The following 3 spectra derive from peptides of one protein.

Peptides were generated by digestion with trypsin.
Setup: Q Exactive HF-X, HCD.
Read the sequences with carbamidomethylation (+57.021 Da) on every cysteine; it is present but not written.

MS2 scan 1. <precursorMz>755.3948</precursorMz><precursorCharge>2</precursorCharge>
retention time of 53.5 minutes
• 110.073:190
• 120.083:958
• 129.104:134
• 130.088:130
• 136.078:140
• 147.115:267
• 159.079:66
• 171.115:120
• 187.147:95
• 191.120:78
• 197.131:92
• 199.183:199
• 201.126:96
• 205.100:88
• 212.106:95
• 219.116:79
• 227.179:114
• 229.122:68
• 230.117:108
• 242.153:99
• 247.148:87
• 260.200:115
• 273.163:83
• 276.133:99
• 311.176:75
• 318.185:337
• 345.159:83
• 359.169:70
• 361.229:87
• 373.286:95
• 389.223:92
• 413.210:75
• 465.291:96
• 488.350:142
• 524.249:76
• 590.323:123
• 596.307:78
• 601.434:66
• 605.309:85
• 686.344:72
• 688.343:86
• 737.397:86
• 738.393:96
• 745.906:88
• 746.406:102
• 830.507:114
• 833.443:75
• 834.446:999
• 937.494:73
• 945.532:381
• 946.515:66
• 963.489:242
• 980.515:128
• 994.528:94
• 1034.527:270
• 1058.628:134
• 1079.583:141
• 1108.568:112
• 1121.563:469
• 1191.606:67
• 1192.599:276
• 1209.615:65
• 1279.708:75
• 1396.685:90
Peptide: IGFASAEPFSNLEK (98%)
Annotation:
120.08 → immonium F
129.10 → y1-H2O
130.09 → y1-NH3
147.12 → y1
159.08 → int(AS)
171.12 → b2
191.12 → int(FA-CO)
205.10 → int(GF)
219.12 → int(FA)
318.19 → b3
361.23 → a4
389.22 → b4
590.32 → y5
688.34 → int(PFSNLE)
737.40 → y6
834.45 → y7
963.49 → y8
1034.53 → y9
1121.56 → y10
1192.60 → y11
1396.69 → y13
Probable co-eluting peptide: QTSIVELTIYEGR [z=2] - b2 230.12, y4 524.25, y8 980.52, y9 1079.58, y11 1279.71

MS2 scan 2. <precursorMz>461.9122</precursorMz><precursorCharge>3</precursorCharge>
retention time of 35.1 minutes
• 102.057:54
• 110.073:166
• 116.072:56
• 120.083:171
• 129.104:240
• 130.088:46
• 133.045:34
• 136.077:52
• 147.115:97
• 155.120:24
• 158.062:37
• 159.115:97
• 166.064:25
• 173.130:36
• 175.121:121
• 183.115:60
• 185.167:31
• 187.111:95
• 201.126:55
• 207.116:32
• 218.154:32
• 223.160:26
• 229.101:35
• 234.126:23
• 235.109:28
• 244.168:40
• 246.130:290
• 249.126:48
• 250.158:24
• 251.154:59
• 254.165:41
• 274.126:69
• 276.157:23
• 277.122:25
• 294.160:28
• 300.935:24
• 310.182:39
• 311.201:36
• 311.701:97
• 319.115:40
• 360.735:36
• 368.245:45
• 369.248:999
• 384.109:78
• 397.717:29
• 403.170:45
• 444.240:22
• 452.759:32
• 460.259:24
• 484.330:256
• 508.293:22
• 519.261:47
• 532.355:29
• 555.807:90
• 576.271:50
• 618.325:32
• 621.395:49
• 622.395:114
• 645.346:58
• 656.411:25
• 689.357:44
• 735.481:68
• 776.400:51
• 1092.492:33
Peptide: CIEEDPRPVIR (95%)
Annotation:
102.06 → immonium E
133.05 → a1
175.12 → y1
246.13 → a2
254.17 → int(PR)
274.13 → b2
360.74 → y6-NH3++
369.25 → y6++
403.17 → b3
484.33 → y4
555.81 → y9++

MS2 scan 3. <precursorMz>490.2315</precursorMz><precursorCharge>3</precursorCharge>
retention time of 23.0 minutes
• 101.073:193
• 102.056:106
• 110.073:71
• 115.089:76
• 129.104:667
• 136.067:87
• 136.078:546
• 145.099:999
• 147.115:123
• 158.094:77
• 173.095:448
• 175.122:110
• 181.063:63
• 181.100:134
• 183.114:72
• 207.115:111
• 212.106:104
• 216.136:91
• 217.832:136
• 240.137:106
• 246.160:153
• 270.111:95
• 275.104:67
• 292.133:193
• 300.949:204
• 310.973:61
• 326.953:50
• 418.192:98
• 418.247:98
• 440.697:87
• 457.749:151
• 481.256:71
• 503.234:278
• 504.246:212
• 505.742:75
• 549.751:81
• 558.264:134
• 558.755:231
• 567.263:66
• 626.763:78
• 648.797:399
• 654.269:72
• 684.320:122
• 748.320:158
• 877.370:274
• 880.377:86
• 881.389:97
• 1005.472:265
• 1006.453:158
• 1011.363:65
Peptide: TAYQKEEDEEAR (99%)
Annotation:
101.07 → immonium Q
102.06 → immonium E
136.08 → immonium Y
145.10 → a2
158.09 → y1-NH3
173.10 → b2
175.12 → y1
246.16 → y2
292.13 → int(YQ)
503.23 → y8++
504.25 → y4
558.26 → y9-H2O++
558.76 → y9-NH3++
567.26 → y9++
648.80 → y10++
684.32 → y11++
748.32 → y6
877.37 → y7
1005.47 → y8

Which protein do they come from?
tRNA epoxyqueuosine(34) reductase QueG (queG, A0AAW9KA88, Carnobacterium maltaromaticum).

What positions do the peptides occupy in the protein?
IGFASAEPFSNLEK (24-37), CIEEDPRPVIR (326-336), TAYQKEEDEEAR (360-371).

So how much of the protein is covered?
Sequence coverage is 10% (37 of 386 residues).